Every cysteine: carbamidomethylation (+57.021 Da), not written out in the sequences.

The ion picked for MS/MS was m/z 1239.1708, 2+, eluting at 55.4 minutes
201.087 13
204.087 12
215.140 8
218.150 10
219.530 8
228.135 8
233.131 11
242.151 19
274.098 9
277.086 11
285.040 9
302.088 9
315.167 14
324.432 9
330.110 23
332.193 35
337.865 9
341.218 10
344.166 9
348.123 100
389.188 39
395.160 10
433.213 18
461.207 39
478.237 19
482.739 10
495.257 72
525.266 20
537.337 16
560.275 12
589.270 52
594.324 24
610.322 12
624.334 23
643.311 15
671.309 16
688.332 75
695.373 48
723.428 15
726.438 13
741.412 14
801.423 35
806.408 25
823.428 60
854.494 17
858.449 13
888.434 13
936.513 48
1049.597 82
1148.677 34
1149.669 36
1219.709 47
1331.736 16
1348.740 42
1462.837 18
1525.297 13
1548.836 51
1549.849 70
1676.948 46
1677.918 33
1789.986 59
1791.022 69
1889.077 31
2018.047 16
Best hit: AEM(ox)LQVLQSLEAVLIQTVYNAK, probability 99%
Modifications: oxidation on M3
Chemical formula: C110H185N27O35S
Precursor error: +0.9 ppm
Cleavages seen: 18 of 21
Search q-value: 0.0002
Precursor neutral mass: 2476.327 Da
Stretches of unproven order: A1-E2, S9-L10, A21-K22
Fragment ions:
218.150	y2
332.193	y3
495.257	y4
594.324	y5
695.373	y6
823.428	y7
936.513	y8
1049.597	y9
1148.677	y10
1219.709	y11
1348.740	y12
1548.836	y14
1676.948	y15
1789.986	y16
1889.077	y17
201.087	b2
348.123	b3
461.207	b4
589.270	b5
688.332	b6
801.423	b7
315.167	y3-NH3
478.237	y4-NH3
806.408	y7-NH3
1331.736	y12-NH3
330.110	b3-H2O
525.266	b5-CH4SO
624.334	b6-CH4SO
671.309	b6-NH3
433.213	a4
228.135	int QV
242.151	int LQ
277.086	int EM(ox)
341.218	int LQV
389.188	int M(ox)LQ
1549.849	y14 13C

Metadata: organism=Sus scrofa domesticus. The sample: material: decellularized heart extracellular matrix hydrogel. Enzyme used for proteolysis: trypsin. Peptides were fragmented with HCD and the spectra were recorded on Q Exactive HF.